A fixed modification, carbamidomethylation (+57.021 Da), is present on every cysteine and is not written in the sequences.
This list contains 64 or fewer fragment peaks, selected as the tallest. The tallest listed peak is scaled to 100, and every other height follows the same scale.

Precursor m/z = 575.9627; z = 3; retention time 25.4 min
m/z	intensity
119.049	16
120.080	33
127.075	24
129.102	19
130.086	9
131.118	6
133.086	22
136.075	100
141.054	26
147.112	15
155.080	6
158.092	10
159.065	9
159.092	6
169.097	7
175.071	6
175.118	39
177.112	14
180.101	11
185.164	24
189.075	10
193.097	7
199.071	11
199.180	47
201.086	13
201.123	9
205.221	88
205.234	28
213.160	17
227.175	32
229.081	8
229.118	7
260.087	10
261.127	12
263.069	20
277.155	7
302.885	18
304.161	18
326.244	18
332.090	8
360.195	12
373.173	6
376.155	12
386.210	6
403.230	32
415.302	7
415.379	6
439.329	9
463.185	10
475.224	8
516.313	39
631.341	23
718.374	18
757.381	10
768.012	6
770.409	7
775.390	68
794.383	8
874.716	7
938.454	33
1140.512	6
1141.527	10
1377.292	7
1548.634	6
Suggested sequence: IIVIM(+15.99)DSYGSDLVER 0.99
PTMs: oxidation on M5
Molecular formula: C75H124N18O26S
Share of listed intensity explained: 57%
From protein: Long-chain-fatty-acid--CoA ligase 1 (Acsl1, P41216)
Taxon: Mus musculus
Fragment assignments:
  136.075 imm Y
  158.092 y1-NH3
  175.118 y1
  185.164 int. IV-CO
  199.180 a2
  201.123 int. DL-CO
  213.160 int. IV
  227.175 b2
  229.118 int. DL
  260.087 int. GSD
  261.127 int. IM(+15.99)
  263.069 int. M(+15.99)D
  304.161 y2
  326.244 b3
  360.195 int. VIM(+15.99)
  373.173 int. GSDL
  376.155 int. IM(+15.99)D
  403.230 y3
  439.329 b4
  463.185 int. IM(+15.99)DS
  475.224 int. VIM(+15.99)D
  516.313 y4
  631.341 y5
  718.374 y6
  757.381 y7-H2O
  770.409 b7-H2O
  775.390 y7
  938.454 y8
  1140.512 y10

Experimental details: The sample is from Mus musculus. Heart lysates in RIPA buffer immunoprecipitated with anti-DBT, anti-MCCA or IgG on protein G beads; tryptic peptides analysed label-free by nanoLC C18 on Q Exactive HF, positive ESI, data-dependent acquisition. Sample conditions: treatment: anti-MCCA antibody pull-down. The peptides come from proteins digested with trypsin. Note that fragmentation was by HCD.